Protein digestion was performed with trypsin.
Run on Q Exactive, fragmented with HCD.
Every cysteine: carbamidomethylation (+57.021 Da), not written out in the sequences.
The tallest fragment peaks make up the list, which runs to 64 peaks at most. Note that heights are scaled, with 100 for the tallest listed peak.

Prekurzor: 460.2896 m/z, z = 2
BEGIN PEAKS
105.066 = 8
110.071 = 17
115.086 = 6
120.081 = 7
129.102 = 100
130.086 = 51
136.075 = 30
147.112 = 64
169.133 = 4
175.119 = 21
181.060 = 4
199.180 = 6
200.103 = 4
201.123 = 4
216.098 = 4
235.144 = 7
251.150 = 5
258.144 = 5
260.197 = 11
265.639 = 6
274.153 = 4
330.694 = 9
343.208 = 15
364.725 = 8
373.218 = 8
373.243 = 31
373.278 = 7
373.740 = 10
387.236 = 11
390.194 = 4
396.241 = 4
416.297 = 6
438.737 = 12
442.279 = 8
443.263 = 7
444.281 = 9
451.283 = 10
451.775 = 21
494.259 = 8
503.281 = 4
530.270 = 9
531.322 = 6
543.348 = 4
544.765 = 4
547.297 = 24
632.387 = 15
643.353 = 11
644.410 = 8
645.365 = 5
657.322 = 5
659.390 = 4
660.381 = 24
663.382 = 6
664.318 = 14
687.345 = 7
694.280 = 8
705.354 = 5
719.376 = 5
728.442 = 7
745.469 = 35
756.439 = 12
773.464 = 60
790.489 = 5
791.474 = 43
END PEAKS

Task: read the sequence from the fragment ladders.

For the precursor at m/z 460.2896 in charge state 2+, the neutral mass is 918.565 Da.

The y ladder begins at 19.018 (water plus a proton) and is read from the C-terminus:
y1 147.112: +128.094 = K
y2 260.197: +113.085 = L/I
y3 373.278: +113.081 = L/I
y5 644.410: +271.132 = possibly D + R (order not shown)
y6 791.474: +147.064 = F
Last y -> MH+ (whole peptide): 128.10 = K

Stepping through the b ions from the N-terminus, beginning from a proton (1.007):
b? 547.297: +546.290 = unidentified residues
b? 660.381: +113.084 = L/I
b? 773.464: +113.083 = L/I
The last b ion falls 128.10 short of MH+ minus water, which corresponds to K

So far the sequence reads KF{271.132}LLK, with masses in place of the unread parts. I and L are not distinguished.

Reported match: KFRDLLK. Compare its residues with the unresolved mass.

RD accounts for the 271.132 gap (calc. 271.128).
Its calculated mass is 918.565 Da, and the precursor gives 918.565.

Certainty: confident
Peak labels: 147.112 is y1+ +K, 260.197 is y2+ +L, 373.278 is y3+ +L, 644.410 is y5+ +RD, 791.474 is y6+ +F, 396.241 is y6++, 547.297 is b4+, 274.153 is b4++, 660.381 is b5+ +L, 330.694 is b5++, 773.464 is b6+ +L, 387.236 is b6++, 129.102 is y1-H2O+, 130.086 is y1-NH3+, 530.270 is b4-NH3+, 265.639 is b4-NH3++, 643.353 is b5-NH3+, 756.439 is b6-NH3+, 632.387 is a5+, 745.469 is a6+, 451.283 is precursor-H2O++, 451.775 is precursor-NH3++, 120.081 is F immonium